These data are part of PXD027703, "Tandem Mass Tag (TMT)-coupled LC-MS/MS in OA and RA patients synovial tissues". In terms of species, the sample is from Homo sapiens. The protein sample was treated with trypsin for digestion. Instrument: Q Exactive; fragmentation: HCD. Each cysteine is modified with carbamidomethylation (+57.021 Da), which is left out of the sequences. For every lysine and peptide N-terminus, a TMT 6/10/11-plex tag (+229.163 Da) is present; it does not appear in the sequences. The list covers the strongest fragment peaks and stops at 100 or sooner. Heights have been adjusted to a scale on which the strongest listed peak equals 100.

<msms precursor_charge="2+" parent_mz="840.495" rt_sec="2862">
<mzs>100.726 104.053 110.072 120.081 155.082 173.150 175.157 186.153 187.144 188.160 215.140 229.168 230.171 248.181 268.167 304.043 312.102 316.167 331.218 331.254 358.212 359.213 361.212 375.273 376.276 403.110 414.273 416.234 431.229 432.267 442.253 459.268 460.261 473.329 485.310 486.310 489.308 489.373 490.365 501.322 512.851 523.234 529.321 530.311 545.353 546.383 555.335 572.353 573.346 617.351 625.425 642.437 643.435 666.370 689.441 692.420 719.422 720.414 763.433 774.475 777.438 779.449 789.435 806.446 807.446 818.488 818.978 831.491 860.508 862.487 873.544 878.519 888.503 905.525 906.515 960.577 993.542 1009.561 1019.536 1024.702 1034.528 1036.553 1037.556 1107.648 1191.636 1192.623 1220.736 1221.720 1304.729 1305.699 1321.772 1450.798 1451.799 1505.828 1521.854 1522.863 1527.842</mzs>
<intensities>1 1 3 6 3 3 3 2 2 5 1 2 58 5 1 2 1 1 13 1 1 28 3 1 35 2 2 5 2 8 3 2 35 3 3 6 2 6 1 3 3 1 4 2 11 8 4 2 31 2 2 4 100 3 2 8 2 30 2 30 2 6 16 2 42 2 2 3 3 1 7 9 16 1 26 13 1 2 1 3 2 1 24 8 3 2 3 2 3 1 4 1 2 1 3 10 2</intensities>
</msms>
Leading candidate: ETLFSVMPGLK [confident]
PTMs: only the fixed ones; Theoretical neutral mass: 1678.9734 Da; Matched intensity: 81%; Bond coverage: 10 of 10; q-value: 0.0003; Order not fixed by the main ion series: none
Assignments: 376.276 -> y(1) | 546.383 -> y(3) | 643.435 -> y(4) | 774.475 -> y(5) | 873.544 -> y(6) | 960.577 -> y(7) | 1107.648 -> y(8) | 1220.736 -> y(9) | 1321.772 -> y(10) | 359.213 -> b(1) | 460.261 -> b(2) | 573.346 -> b(3) | 720.414 -> b(4) | 807.446 -> b(5) | 906.515 -> b(6) | 1037.556 -> b(7) | 1191.636 -> b(9) | 625.425 -> y(4)-H2O | 442.253 -> b(2)-H2O | 555.335 -> b(3)-H2O | 789.435 -> b(5)-H2O | 888.503 -> b(6)-H2O | 1019.536 -> b(7)-H2O | 331.218 -> a(1) | 432.267 -> a(2) | 545.353 -> a(3) | 692.420 -> a(4) | 779.449 -> a(5) | 878.519 -> a(6) | 1009.561 -> a(7) | 831.491 -> parent-H2O++ | 155.082 -> int PG | 187.144 -> int TL-CO | 215.140 -> int TL | 268.167 -> int PGL | 104.053 -> immonium M | 120.081 -> immonium F | 230.171 -> intact tag